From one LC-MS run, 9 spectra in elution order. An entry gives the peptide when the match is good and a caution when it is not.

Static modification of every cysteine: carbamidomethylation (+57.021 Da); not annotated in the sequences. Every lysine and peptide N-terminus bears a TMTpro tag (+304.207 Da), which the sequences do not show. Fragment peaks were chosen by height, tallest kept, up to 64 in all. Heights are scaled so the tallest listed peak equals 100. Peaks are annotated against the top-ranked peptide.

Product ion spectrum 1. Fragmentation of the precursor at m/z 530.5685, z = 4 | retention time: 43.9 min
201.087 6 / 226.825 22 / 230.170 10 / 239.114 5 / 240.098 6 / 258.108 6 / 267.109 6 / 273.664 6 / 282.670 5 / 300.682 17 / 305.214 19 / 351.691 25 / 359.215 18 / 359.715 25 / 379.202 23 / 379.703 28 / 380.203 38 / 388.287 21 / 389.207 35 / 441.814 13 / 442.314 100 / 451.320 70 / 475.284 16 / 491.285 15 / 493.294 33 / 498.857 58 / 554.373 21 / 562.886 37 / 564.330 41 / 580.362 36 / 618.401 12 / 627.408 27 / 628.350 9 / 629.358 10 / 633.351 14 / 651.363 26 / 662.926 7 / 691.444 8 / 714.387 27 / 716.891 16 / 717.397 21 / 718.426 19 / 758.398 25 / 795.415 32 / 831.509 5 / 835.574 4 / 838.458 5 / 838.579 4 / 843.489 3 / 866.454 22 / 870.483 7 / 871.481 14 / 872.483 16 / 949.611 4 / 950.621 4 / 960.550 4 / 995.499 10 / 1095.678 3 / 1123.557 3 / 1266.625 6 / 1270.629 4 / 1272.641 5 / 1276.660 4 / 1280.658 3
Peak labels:
201.087,AE internal
240.098,EQ-H2O internal
258.108,EQ internal
305.214,cleaved tag
442.314,y2++
451.320,y1
475.284,b2-H2O
493.294,b2
498.857,y3++
554.373,y4-NH3++
562.886,y4++
564.330,b3
618.401,y5-H2O++
627.408,y5++
633.351,b4-H2O
651.363,b4
662.926,y6++
795.415,b6
838.458,a7
866.454,b7
995.499,b8
1123.557,b9
Sequences that fit: {"TSASSGAEQIKK": 0.99}
Mods: only the fixed ones
Matched intensity: 50%
Bond coverage: 9 of 11
Residues whose order the peaks leave open: T1-S2, S5-G6

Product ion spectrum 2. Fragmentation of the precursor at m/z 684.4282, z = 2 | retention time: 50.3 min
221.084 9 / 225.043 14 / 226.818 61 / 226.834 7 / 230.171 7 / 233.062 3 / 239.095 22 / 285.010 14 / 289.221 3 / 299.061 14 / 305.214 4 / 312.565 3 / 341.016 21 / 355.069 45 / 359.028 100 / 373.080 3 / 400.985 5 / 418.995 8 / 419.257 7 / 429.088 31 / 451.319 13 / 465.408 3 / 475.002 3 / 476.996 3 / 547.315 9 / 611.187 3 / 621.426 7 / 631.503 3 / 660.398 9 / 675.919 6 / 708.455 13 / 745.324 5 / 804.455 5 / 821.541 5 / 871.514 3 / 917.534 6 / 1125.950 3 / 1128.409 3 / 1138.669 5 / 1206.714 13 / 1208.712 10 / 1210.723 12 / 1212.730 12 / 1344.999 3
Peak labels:
305.214,cleaved tag
419.257,b1
451.319,y1
547.315,b2
621.426,y3
660.398,b3
675.919,precursor-NH3++
708.455,y4
804.455,b5
821.541,y5
917.534,b6
Sequences that fit: {"NQISGIK": 0.90}
Mods: only the fixed ones
Matched intensity: 16%
Bond coverage: 6 of 6
Residues whose order the peaks leave open: none

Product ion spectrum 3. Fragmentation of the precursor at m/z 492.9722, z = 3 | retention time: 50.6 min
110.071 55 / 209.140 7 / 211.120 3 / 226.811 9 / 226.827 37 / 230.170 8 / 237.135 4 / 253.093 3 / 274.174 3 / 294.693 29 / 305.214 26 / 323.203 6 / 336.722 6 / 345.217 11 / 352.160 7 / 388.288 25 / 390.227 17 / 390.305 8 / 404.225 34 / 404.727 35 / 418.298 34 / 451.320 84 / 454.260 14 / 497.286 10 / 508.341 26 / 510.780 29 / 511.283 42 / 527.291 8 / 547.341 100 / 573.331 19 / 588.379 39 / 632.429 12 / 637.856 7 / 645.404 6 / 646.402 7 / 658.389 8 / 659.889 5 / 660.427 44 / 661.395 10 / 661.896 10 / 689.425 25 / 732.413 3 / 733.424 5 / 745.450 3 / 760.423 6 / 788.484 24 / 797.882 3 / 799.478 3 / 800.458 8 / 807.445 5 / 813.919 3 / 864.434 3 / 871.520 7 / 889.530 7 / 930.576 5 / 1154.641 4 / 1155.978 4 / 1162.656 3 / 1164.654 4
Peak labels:
110.071,immonium H
294.693,y2++
305.214,cleaved tag
345.217,y3++
390.305,a1
418.298,b1
451.320,y1
547.341,b2
588.379,y2
632.429,a3
660.427,b3
689.425,y3
788.484,b4
799.478,y4-H2O
800.458,y4-NH3
871.520,b5-H2O
889.530,b5
930.576,y5
Sequences that fit: {"IEIQTHK": 0.99}
Mods: only the fixed ones
Matched intensity: 54%
Bond coverage: 6 of 6
Residues whose order the peaks leave open: none

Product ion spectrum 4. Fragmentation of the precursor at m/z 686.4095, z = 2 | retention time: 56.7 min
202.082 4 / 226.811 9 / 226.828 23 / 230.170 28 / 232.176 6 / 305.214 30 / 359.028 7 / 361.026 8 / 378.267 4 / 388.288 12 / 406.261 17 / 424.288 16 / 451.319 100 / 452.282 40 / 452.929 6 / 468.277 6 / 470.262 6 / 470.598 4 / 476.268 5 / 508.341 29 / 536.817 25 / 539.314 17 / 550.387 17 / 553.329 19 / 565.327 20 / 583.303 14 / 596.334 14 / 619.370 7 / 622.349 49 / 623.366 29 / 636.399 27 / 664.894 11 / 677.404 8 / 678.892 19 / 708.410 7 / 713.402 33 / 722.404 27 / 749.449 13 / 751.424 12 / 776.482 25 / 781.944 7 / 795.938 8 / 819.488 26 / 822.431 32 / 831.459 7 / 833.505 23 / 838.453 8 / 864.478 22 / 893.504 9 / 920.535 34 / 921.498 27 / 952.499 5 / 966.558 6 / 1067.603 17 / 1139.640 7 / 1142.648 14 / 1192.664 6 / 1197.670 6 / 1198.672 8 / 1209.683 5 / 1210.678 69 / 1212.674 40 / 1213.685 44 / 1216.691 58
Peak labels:
305.214,cleaved tag
424.288,a1
451.319,y1
452.282,b1
539.314,b2
550.387,y2
596.334,b3
677.404,precursor-H2O++
776.482,y4
822.431,b5
833.505,y5
893.504,a6
920.535,y6
921.498,b6
Sequences that fit: {"FSGPEVK": 0.98}
Mods: only the fixed ones
Matched intensity: 32%
Bond coverage: 5 of 6
Residues whose order the peaks leave open: P4-E5

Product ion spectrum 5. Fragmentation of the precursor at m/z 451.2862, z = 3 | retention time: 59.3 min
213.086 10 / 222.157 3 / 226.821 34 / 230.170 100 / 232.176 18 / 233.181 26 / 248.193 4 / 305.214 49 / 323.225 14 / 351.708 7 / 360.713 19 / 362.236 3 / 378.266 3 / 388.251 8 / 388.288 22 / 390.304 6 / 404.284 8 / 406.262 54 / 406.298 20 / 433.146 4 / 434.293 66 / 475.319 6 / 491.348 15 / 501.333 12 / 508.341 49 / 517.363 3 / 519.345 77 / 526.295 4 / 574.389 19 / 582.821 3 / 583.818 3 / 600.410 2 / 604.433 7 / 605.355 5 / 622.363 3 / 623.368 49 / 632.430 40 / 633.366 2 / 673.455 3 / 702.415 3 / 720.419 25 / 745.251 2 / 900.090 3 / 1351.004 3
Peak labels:
213.086,PD internal
305.214,cleaved tag
351.708,y4-H2O++
360.713,y4++
378.266,a1
406.262,b1
434.293,y1-NH3
491.348,a2
501.333,b2-H2O
508.341,y2
519.345,b2
604.433,a3
605.355,y3-H2O
623.368,y3
632.430,b3
702.415,y4-H2O
720.419,y4
Sequences that fit: {"TILPDGK": 0.99}
Mods: only the fixed ones
Matched intensity: 60%
Bond coverage: 5 of 6
Residues whose order the peaks leave open: G6-K7

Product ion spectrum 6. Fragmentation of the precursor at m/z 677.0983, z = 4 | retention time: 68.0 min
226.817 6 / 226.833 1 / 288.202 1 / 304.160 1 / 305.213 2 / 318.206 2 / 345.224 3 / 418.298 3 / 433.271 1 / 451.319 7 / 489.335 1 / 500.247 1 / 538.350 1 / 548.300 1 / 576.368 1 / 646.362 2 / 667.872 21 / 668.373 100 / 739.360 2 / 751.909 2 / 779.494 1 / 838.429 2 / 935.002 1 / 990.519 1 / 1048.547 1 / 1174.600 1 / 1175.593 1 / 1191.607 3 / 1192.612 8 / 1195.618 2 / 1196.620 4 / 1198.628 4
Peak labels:
305.213,cleaved tag
318.206,y3++
433.271,b2
451.319,y1
538.350,y2
548.300,b3
Sequences that fit: {"GADITMVYGINHESYDPSK": 0.60, "GADLTMVYGINHESYDPSK": 0.30}

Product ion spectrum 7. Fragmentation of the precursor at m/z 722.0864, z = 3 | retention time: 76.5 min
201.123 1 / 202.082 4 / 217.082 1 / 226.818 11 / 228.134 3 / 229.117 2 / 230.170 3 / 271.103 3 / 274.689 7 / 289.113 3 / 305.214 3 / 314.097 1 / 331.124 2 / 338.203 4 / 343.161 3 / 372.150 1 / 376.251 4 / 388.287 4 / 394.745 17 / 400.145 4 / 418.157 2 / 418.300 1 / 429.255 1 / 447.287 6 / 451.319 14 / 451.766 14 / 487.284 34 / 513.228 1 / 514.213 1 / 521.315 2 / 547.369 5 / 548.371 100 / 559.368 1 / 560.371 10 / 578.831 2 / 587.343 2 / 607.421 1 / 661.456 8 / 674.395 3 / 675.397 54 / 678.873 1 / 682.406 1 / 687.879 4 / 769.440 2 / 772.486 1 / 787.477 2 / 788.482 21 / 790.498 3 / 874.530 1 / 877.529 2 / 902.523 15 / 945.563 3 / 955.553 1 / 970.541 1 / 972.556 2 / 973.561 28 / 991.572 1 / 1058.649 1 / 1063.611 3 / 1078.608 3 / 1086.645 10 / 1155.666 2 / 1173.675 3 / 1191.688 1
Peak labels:
201.123,IS internal
202.082,SN internal
217.082,SE internal
228.134,IN internal
229.117,LD internal
271.103,SNS-H2O internal
274.689,y2++
289.113,SNS internal
305.214,cleaved tag
331.124,NSE internal
343.161,DIN internal
376.251,b1
418.157,SNSE internal
447.287,b2
451.319,y1
487.284,y6-H2O++
548.371,y2
560.371,b3
587.343,y8-H2O++
661.456,y3
675.397,b4
772.486,y4-H2O
788.482,b5
790.498,y4
874.530,a6
877.529,y5
902.523,b6
945.563,a7
955.553,b7-H2O
973.561,b7
991.572,y6
1058.649,a8
1078.608,y7
1086.645,b8
1155.666,b9-H2O
1173.675,b9
1191.688,y8
Sequences that fit: {"AALDINAISNSEIPK": 0.99}
Mods: only the fixed ones
Matched intensity: 79%
Bond coverage: 14 of 14
Residues whose order the peaks leave open: none

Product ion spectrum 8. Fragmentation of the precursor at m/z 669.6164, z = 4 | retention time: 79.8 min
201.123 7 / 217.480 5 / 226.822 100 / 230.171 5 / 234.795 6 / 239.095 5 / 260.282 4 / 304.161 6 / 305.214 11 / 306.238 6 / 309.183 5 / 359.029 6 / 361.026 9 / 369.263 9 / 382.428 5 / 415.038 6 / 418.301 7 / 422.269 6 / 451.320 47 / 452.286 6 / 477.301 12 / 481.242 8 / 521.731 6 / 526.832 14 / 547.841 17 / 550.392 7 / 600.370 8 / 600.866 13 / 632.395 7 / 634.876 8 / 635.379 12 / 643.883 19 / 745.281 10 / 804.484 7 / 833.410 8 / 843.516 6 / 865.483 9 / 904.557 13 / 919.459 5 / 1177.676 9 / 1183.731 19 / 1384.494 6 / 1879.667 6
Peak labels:
305.214,cleaved tag
369.263,b1++
477.301,b3++
526.832,b4++
600.370,b5++
634.876,b6-H2O++
635.379,b6-H2O++ isotope
643.883,b6++
833.410,y7
865.483,b10++
Sequences that fit: {"KSEVFSLQSDLNSLENTR": 0.90}
Mods: only the fixed ones
Matched intensity: 22%
Bond coverage: 7 of 17
Residues whose order the peaks leave open: S2-E3, L7-D10, N12-R18

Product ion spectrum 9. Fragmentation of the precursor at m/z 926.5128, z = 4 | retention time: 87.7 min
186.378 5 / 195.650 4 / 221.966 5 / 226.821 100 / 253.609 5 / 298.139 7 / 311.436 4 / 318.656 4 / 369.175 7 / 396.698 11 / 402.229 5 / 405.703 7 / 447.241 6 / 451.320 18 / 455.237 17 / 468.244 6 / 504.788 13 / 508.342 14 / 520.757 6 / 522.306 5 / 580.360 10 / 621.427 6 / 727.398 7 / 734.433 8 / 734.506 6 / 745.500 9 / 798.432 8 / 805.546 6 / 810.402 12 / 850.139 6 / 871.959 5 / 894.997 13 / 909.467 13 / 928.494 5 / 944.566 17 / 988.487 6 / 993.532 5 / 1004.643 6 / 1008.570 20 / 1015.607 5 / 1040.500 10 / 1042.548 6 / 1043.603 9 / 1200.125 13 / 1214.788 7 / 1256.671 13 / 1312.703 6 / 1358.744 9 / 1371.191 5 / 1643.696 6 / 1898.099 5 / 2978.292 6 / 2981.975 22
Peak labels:
451.320,y1
504.788,y6++
580.360,y2
727.398,y3
734.433,y4-CH4SO
798.432,y4
810.402,b5
909.467,b6
944.566,y6-CH4SO
1008.570,y6
1015.607,y7-CH4SO
1040.500,b7
1312.703,b19++
Sequences that fit: {"AGTEM[+15.9949]VMPGDKIEVSVELIAPIAM[+15.9949]EK": 0.90}
Mods: oxidation on M5 and oxidation on M24
Matched intensity: 28%
Bond coverage: 9 of 25
Residues whose order the peaks leave open: A1-M5, P8-I19, P21-I22

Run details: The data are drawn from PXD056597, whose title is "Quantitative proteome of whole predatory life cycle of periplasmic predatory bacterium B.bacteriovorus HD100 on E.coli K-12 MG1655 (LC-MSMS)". Taxonomy: Bdellovibrio bacteriovorus HD100. Sample details: strain: HD100 and K-12 MG1655; material: cell pellet; genotype: wild type; medium: Ca/HEPES buffer. Protease used: trypsin. The data come from Orbitrap Fusion Lumos.